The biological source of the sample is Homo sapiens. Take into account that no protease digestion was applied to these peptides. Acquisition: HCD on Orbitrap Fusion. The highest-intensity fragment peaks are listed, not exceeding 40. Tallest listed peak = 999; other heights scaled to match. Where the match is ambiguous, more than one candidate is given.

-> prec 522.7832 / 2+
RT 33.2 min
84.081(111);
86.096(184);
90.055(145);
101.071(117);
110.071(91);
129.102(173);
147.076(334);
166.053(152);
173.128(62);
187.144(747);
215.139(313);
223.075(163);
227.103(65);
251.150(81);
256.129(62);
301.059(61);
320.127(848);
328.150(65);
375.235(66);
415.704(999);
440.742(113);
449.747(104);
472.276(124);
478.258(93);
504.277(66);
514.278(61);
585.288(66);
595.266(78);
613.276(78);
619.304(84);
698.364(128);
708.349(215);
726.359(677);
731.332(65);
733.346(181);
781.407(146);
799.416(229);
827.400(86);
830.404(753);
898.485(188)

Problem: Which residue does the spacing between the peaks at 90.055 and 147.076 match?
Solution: Between the peaks lies a gap of 57.021, matching glycine (G), for which the residue mass is 57.021.

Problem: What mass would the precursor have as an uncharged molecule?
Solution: Take the m/z, subtract 1.00728, multiply what remains by 2, and you get 1043.552 Da.

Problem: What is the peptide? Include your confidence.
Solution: TLKEPETVGA
Confidence in the match: confident

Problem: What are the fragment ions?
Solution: 84.08 -> K-NH3 immonium, 86.10 -> L/I immonium, 90.06 -> y1+, 147.08 -> y2+, 187.14 -> a2+, 215.14 -> b2+, 328.15 -> int PET, 440.74 -> b8-H2O++, 449.75 -> b8++, 472.28 -> b4+, 478.26 -> b9++, 698.36 -> b6+, 781.41 -> b7-H2O+, 799.42 -> b7+, 898.49 -> b8+

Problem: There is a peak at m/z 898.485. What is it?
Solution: You are looking at b8+ at m/z 898.485, which corresponds to the first 8 residues (TLKEPETV), charge 1+.

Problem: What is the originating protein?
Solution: Pericentriolar material 1 protein (PCM1, Q15154), residues 2012 to 2021.